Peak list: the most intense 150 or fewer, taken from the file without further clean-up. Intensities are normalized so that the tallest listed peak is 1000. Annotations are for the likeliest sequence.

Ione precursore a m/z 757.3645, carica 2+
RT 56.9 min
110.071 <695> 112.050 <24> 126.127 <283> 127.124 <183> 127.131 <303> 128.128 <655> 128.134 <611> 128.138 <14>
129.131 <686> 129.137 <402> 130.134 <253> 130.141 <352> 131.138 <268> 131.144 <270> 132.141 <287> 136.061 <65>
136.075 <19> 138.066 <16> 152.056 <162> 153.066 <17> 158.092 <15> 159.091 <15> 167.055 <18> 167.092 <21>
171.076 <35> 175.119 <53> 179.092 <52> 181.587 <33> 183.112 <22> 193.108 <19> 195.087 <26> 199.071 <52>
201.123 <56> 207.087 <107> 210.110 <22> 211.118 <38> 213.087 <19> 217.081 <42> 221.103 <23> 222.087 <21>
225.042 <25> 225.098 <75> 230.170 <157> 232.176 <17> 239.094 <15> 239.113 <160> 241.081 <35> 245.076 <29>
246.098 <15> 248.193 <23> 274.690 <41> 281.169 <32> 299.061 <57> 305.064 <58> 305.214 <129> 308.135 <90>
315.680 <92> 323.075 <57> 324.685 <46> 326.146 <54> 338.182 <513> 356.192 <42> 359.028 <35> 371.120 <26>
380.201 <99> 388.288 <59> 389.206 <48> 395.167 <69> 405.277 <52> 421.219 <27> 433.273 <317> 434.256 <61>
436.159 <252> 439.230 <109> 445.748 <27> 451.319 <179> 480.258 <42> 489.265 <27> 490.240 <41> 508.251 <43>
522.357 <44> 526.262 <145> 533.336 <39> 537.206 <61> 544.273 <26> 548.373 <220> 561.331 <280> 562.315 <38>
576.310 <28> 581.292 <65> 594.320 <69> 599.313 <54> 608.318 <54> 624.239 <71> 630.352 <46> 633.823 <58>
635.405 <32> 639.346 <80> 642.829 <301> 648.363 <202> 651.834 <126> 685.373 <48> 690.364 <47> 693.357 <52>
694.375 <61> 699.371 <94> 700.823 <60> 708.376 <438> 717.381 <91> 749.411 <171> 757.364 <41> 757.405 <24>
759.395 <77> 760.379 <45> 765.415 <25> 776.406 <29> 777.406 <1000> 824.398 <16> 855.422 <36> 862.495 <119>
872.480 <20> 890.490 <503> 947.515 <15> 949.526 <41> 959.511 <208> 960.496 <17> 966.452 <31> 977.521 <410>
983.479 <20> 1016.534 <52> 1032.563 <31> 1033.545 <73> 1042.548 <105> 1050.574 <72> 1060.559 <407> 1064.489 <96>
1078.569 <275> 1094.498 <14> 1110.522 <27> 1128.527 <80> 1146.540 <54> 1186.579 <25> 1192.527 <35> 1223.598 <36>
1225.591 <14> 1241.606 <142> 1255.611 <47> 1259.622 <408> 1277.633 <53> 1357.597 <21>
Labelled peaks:
| m/z | ion |
|---|---|
| 436.16 | y3 |
| 537.21 | y4 |
| 624.24 | y5 |
| 433.27 | b1 |
| 561.33 | b2 |
| 648.36 | b3 |
| 777.41 | b4 |
| 890.49 | b5 |
| 977.52 | b6 |
| 1078.57 | b7 |
| 608.32 | b8^2+ |
| 201.12 | y2-98 |
| 338.18 | y3-98 |
| 439.23 | y4-98 |
| 526.26 | y5-98 |
| 639.35 | y6-98 |
| 855.42 | y8-98 |
| 983.48 | y9-98 |
| 630.35 | b3-18 |
| 759.40 | b4-18 |
| 760.38 | b4-17 |
| 872.48 | b5-18 |
| 959.51 | b6-18 |
| 960.50 | b6-17 |
| 1060.56 | b7-18 |
| 599.31 | b8-18^2+ |
| 642.83 | b9-98^2+ |
| 405.28 | a1 |
| 533.34 | a2 |
| 749.41 | a4 |
| 862.50 | a5 |
| 949.53 | a6 |
| 1050.57 | a7 |
| 708.38 | parent-98^2+ |
| 757.36 | parent^2+ |
| 199.07 | internal SE-18 |
| 211.12 | internal TH-28 |
| 217.08 | internal SE |
| 221.10 | internal TH-18 |
| 239.11 | internal TH |
| 305.06 | internal HS[Phospho] |
| 308.14 | internal STH-18 |
| 326.15 | internal STH |
| 110.07 | imm H |
| 305.21 | tag ion |
| 126.13 | reporter |
| 127.12 | reporter |
| 127.13 | reporter |
| 128.13 | reporter |
| 128.13 | reporter |
| 128.14 | reporter |
| 129.13 | reporter |
| 129.14 | reporter |
| 130.13 | reporter |
| 130.14 | reporter |
| 131.14 | reporter |
| 131.14 | reporter |
| 132.14 | reporter |
Peptide candidates:
#1 [TMTpro]-QQSEISTHS[Phospho]I: secure
Modified residues: a TMTpro tag on the N-terminus and phosphorylation on S9; Elemental formula: C54[13C]7H102N15[15N]2O25P; Calculated monoisotopic mass: 1512.7146 Da; Precursor mass error: -0.1 ppm; Cleavages seen: 8 of 9; Source protein: Ras GTPase-activating protein 3 (Rasa3, Q60790); Organism: Mus musculus; Precursor neutral mass: 1512.714 Da; Residues whose order the peaks leave open: S9-I10

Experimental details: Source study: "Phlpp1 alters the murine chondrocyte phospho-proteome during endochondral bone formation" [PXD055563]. Sample organism: Mus musculus. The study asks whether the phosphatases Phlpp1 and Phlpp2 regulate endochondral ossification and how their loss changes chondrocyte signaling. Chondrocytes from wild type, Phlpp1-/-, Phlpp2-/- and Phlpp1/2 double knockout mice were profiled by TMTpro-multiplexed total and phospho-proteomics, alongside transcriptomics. Sample details: material: chondrocytes; extract: phosphopeptide enriched (Fe-NTA); fraction: 07. Proteins were subjected to digestion with trypsin. Instrument: Orbitrap Fusion Lumos.